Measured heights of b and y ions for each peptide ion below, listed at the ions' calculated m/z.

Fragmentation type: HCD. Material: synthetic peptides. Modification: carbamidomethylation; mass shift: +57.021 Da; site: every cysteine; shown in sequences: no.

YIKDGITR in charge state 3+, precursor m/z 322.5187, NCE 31
175.119 29 y1
276.167 67 y2
345.201 16 y6(2+)
389.251 4 y3
446.272 70 y4
561.299 100 y5
577.298 2 b5
689.394 24 y6

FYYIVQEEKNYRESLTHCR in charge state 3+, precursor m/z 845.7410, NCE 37
175.119 41 y1
311.139 88 b2
474.202 37 b3
611.293 9 y9(2+)
732.362 34 y11(2+)
773.372 14 y6
796.884 25 y12(2+)
861.405 46 y13(2+)
902.415 10 y7
925.434 51 y14(2+)
974.968 100 y15(2+)
1031.510 40 y16(2+)
1032.507 24 b16(2+)
1113.042 50 y17(2+)

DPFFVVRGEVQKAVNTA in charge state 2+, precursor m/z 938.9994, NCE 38
191.103 16 y2
213.087 56 b2
305.146 9 y3
360.155 100 b3
507.224 47 b4
524.267 15 b9(2+)
573.801 7 b10(2+)
603.346 9 y6
606.292 25 b5
637.830 5 b11(2+)
705.361 9 b6
737.396 48 b13(2+)
786.930 10 b14(2+)
861.462 14 b7
881.486 4 y16(2+)
918.483 6 b8
1047.526 56 b9
1146.594 31 b10
1172.638 5 y11
1271.707 11 y12
1274.653 53 b11
1370.775 8 y13
1402.748 16 b12
1473.785 6 b13
1517.844 6 y14
1572.853 5 b14

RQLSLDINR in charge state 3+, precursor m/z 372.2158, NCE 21
175.119 4 y1
201.627 4 y3(2+)
243.145 14 b4(2+)
259.140 3 y4(2+)
285.167 22 b2
289.162 27 y2
315.682 4 y5(2+)
398.251 32 b3
402.246 40 y3
485.283 66 b4
517.273 100 y4
598.367 16 b5
630.357 29 y5
713.394 14 b6
717.389 7 y6

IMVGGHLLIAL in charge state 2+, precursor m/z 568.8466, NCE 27
132.102 52 y1
203.139 76 y2
245.132 69 b2
316.223 7 y3
344.200 5 b3
354.697 5 b7(2+)
397.250 10 y8(2+)
411.239 19 b8(2+)
467.781 10 b9(2+)
595.302 11 b6
708.386 23 b7
793.493 29 y8
821.470 87 b8
892.561 100 y9
934.554 94 b9
1005.591 48 b10
1023.602 23 y10

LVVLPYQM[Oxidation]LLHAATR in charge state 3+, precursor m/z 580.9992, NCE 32
175.119 3 y1
213.160 51 b2
276.167 2 y2
278.154 2 y5(2+)
312.228 26 b3
347.204 4 y3
418.241 10 y4
425.312 2 b4
528.785 7 y9(2+)
555.300 17 y5
610.316 11 y10(2+)
658.843 100 y11(2+)
668.384 10 y6
715.385 18 y12(2+)
764.919 6 y13(2+)
781.468 6 y7
928.503 5 y8
1056.562 4 y9
1219.625 2 y10
1316.678 3 y11

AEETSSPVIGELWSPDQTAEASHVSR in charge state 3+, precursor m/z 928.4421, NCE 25
175.119 1 y1
201.087 31 b2
262.151 4 y2
330.130 11 b3
361.219 2 y3
431.177 12 b4
498.278 4 y4
518.209 5 b5
585.310 5 y5
605.241 12 b6
649.310 20 y12(2+)
656.347 6 y6
692.826 23 y13(2+)
785.390 4 y7
785.866 12 y14(2+)
801.362 5 b8
842.408 10 y15(2+)
856.427 6 y8
906.929 5 y16(2+)
914.447 5 b9
935.440 48 y17(2+)
957.475 4 y9
991.982 24 y18(2+)
1041.516 4 y19(2+)
1085.533 5 y10
1090.043 100 y20(2+)
1100.511 1 b11
1133.559 29 y21(2+)
1177.075 24 y22(2+)
1200.560 2 y11
1213.595 2 b12
1227.598 19 y23(2+)
1292.120 14 y24(2+)
1297.613 19 y12
1384.645 13 y13
1570.724 6 y14
1683.808 2 y15

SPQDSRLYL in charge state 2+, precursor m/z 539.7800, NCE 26
132.102 14 y1
185.092 21 b2
295.165 15 y2
313.151 4 b3
336.159 4 b6(2+)
392.701 10 b7(2+)
428.178 7 b4
447.738 12 y7(2+)
474.233 32 b8(2+)
496.264 100 y8(2+)
564.350 3 y4
651.382 18 y5
671.311 5 b6
766.409 45 y6
784.395 26 b7
894.468 54 y7
947.458 14 b8
991.521 3 y8

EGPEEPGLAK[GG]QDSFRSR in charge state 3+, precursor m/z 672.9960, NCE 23
413.167 1 b4
542.209 4 b5
569.292 2 y8(2+)
604.810 3 y9(2+)
689.863 3 y11(2+)
738.389 100 y12(2+)
802.911 12 y13(2+)
867.432 3 y14(2+)
915.958 3 y15(2+)

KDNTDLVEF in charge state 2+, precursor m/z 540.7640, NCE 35
166.086 100 y1
244.129 10 b2
295.129 5 y2
358.172 2 b3
459.220 4 b4
574.247 19 b5
687.331 29 b6
786.399 20 b7
915.442 5 b8

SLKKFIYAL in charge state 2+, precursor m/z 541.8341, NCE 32
132.102 75 y1
201.123 34 b2
203.139 100 y2
329.218 7 b3
366.202 14 y3
440.768 12 b7(2+)
441.776 14 y7(2+)
457.313 15 b4
476.287 20 b8(2+)
498.318 9 y8(2+)
604.382 31 b5
717.466 51 b6
754.450 19 y6
880.529 51 b7
882.545 63 y7
951.566 29 b8

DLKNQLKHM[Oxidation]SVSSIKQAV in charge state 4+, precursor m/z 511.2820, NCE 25
118.086 45 y1
189.123 9 y2
229.118 9 b2
366.716 9 y7(2+)
404.545 45 b10(3+)
437.568 64 b11(3+)
445.277 27 y4
466.578 27 b12(3+)
489.280 9 b8(2+)
558.361 18 y5
599.315 9 b5
605.337 27 y16(3+)
606.314 36 b10(2+)
642.347 64 b17(3+)
645.393 36 y6
655.848 27 b11(2+)
699.364 9 b12(2+)
732.425 100 y7
742.880 9 b13(2+)
799.422 9 b14(2+)

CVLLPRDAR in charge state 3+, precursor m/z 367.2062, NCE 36
175.119 27 y1
246.156 100 y2
260.106 5 b2
307.672 23 y5(2+)
361.183 9 y3
364.214 16 y6(2+)
420.756 24 y7(2+)
470.290 7 y8(2+)
614.337 6 y5